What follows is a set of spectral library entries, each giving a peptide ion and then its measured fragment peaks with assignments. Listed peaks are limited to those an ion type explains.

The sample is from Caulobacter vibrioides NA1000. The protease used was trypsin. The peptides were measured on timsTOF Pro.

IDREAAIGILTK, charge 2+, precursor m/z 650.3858
248.158 ... 3 y2 / 361.245 ... 2 y3 / 536.331 ... 4 y10++ / 577.337 ... 1 b11++
656.337 ... 1 b6 / 769.423 ... 2 b7 / 798.451 ... 1 a8 / 808.427 ... 1 b8-H2O
826.443 ... 8 b8 / 911.535 ... 2 a9 / 939.530 ... 5 b9 / 1024.615 ... 2 a10
1052.610 ... 4 b10 / 1153.657 ... 1 b11 / 1299.766 ... 100 p
Certainty: 99%